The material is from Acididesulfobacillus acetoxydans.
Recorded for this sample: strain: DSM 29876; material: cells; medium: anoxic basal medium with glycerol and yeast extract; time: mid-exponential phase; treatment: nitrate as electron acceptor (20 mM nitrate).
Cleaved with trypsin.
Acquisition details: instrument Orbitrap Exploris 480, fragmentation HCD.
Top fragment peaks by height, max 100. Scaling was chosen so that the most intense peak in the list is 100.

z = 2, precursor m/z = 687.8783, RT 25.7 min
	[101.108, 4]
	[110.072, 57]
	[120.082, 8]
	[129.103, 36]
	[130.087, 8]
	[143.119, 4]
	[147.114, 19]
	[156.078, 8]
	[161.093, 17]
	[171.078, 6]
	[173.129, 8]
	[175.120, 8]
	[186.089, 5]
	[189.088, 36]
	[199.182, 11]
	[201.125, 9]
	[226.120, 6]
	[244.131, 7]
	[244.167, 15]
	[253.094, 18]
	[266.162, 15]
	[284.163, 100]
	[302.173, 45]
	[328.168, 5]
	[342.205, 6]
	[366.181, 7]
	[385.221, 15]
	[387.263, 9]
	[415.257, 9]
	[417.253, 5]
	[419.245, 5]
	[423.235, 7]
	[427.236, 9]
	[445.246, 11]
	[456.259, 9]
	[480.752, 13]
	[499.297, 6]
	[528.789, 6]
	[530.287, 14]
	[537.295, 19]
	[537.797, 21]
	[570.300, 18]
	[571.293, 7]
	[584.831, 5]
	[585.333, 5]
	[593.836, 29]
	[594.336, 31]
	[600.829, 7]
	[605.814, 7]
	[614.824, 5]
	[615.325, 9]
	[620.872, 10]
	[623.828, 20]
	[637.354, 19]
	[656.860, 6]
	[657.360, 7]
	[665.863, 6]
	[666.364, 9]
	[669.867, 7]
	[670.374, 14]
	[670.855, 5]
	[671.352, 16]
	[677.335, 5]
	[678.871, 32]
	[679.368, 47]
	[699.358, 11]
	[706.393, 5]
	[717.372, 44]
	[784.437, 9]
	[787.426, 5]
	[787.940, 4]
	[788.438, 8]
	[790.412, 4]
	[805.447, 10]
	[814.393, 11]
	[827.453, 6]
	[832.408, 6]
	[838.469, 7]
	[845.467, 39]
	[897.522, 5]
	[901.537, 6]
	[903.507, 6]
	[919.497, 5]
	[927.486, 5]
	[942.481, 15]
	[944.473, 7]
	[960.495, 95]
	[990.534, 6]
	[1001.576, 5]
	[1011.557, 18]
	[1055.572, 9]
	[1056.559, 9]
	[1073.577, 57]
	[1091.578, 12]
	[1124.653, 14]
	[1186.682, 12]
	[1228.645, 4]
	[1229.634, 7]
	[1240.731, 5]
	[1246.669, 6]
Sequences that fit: {"TSLIDKFNATHK": "99%"}
Modifications: none
Chemical formula: C61H99N17O19
Theoretical neutral mass: 1373.7303 Da
Mass error: +8.5 ppm
Intensity explained: 72%
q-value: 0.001
Neutral mass: 1373.742 Da
Cleavage: one end was not made by the enzyme
Assignments: 284.163 (b3-H2O), 960.495 (y8), 110.072 (imm H), 1073.577 (y9), 679.368 (p-NH3++), 302.173 (b3), 717.372 (y6), 845.467 (y7), 129.103 (y1-H2O), 189.088 (b2), 678.871 (p-H2O++), 594.336 (y10++ 13C), 593.836 (y10++), 537.797 (y9++ 13C), 637.354 (y11++), 537.295 (y9++), 147.114 (y1), 570.300 (y5), 161.093 (a2), 266.162 (y2-H2O), 385.221 (y3), 942.481 (y8-H2O), 530.287 (b5), 480.752 (y8++), 1091.578 (b10), 699.358 (y6-H2O), 805.447 (b7), 1055.572 (y9-H2O), 387.263 (a4), 201.125 (internal-SL), 1056.559 (y9-NH3), 456.259 (y4), 415.257 (b4), 130.087 (y1-NH3), 120.082 (imm F), 173.129 (internal-SL-CO), 605.814 (b11-H2O++), 423.235 (y7++), 244.131 (internal-DK), 827.453 (y7-H2O), 342.205 (internal-LID), 171.078 (b2-H2O), 990.534 (b9), 614.824 (b11++), 585.333 (y10-H2O++ 13C), 584.831 (y10-H2O++), 186.089 (internal-NA), 919.497 (b8), 1228.645 (b11), 101.108 (imm K)